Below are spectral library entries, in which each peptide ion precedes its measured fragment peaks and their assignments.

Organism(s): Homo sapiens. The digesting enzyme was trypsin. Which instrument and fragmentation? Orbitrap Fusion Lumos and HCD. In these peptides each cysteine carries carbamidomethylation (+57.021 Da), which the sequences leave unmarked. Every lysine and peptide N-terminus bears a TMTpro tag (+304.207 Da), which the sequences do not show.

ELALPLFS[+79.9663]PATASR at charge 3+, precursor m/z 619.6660
* 120.081|17 imm. F
* 136.076|2
* 141.102|2
* 149.496|2
* 149.501|2
* 158.092|1 y1-NH3
* 167.081|5
* 175.119|11 y1
* 177.112|2
* 178.396|4
* 183.149|36 internal LP-CO
* 195.076|2
* 195.122|2
* 201.123|1
* 211.144|19 internal LP
* 217.097|2
* 230.170|3
* 238.118|3
* 239.148|1
* 245.124|2 y2-NH3
* 248.070|2
* 262.150|2 y2
* 280.165|2
* 290.145|5
* 292.660|2 y6-H2O^2+
* 301.666|7 y6^2+
* 305.214|4 cleaved tag
* 309.692|1
* 324.206|2
* 330.181|2
* 333.188|6 y3
* 336.176|5 y7-H3PO4^2+
* 358.212|2 internal PLF
* 366.234|2
* 369.220|5
* 383.215|2
* 388.287|2
* 400.200|2
* 400.703|2
* 406.261|3 a1
* 409.711|14 y8-H3PO4^2+
* 416.225|1 y4-H2O
* 427.233|10
* 434.235|12 y4
* 434.257|22 b1
* 451.319|15
* 456.894|2
* 471.245|2
* 489.246|2
* 505.272|9 y5
* 514.779|11 y10-H3PO4^2+
* 515.280|12 y10-H3PO4^2+ iso1
* 517.607|2
* 517.941|4
* 519.346|4 a2
* 522.143|2
* 547.340|45 b2
* 563.767|8 y10^2+
* 564.268|9 y10^2+ iso1
* 564.403|2
* 584.314|3 y6-H2O
* 590.383|8 a3
* 595.304|5
* 602.324|56 y6
* 611.350|4
* 617.375|4
* 651.434|2
* 653.335|2
* 671.346|21 y7-H3PO4
* 682.386|5
* 689.355|2
* 696.375|3
* 697.022|2
* 699.341|11
* 702.340|4
* 703.466|10 a4
* 718.441|2
* 730.457|2
* 731.461|100 b4
* 751.312|2 y7-H2O
* 765.428|2
* 769.322|6 y7
* 775.907|2
* 799.391|2
* 800.399|5
* 818.413|66 y8-H3PO4
* 828.515|2 b5
* 836.424|3
* 846.409|1
* 866.482|2
* 913.601|2 a6
* 916.389|5 y8
* 931.496|22 y9-H3PO4
* 941.596|7 b6
* 959.491|2
* 1010.541|3
* 1028.548|44 y10-H3PO4
* 1029.476|3 y9
* 1046.559|4
* 1126.525|7 y10
Reliability: secure

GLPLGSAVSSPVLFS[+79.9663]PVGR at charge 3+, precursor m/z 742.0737
* 169.097|3 internal VS-H2O
* 169.133|14 internal PV-CO
* 175.118|8 y1
* 178.394|10
* 178.401|11
* 183.149|3
* 187.107|3 internal VS
* 197.128|12 internal PV
* 198.087|6
* 232.140|8 y2
* 240.134|6
* 266.150|4
* 268.165|6 internal PLG
* 286.189|3
* 286.689|65
* 294.180|5
* 310.212|5 internal PVL
* 329.234|3
* 337.186|21
* 343.232|26
* 362.235|7 b1
* 371.742|32
* 379.235|5
* 392.246|4
* 401.261|9
* 405.752|4
* 406.253|65
* 407.265|3
* 415.258|19
* 421.780|3
* 427.774|5
* 428.261|44 y4
* 441.772|36
* 447.325|6 a2
* 450.777|6
* 451.320|5
* 470.768|3
* 474.317|6
* 475.320|95 b2
* 477.281|5 y9-H3PO4^2+
* 478.301|4
* 497.282|14 y5-H3PO4
* 500.311|5
* 525.819|3
* 526.270|11 y9^2+
* 534.823|3
* 538.352|4
* 543.827|4
* 548.372|4
* 595.259|6 y5
* 616.341|4
* 641.875|9
* 644.351|34 y6-H3PO4
* 645.425|6
* 657.461|3 a4
* 685.456|29 b4
* 690.863|6
* 717.642|3
* 757.434|27 y7-H3PO4
* 779.441|5
* 811.499|44 b6-H2O
* 829.509|26 b6
* 855.411|15 y7
* 856.502|11 y8-H3PO4
* 872.551|5 a7
* 882.535|10 b7-H2O
* 884.496|4
* 899.543|3
* 900.546|53 b7
* 908.482|7
* 916.483|7
* 936.528|3
* 947.441|10
* 953.555|100 y9-H3PO4
* 954.480|6 y8
* 971.565|12
* 999.614|14 b8
* 1022.575|4
* 1040.586|28 y10-H3PO4
* 1045.541|6
* 1051.532|32 y9
* 1058.597|6
* 1086.646|8 b9
* 1091.597|11
* 1109.609|7
* 1117.546|5
* 1127.619|76 y11-H3PO4
* 1138.563|9 y10
* 1145.628|10
* 1155.667|12 b10-H2O
* 1173.677|5 b10
* 1189.572|5
* 1205.571|7
* 1207.584|4 y11-H2O
* 1225.595|25 y11
* 1226.688|14 y12-H3PO4
* 1232.571|5
* 1304.638|4
* 1324.661|5 y12
* 1375.680|4
Reliability: secure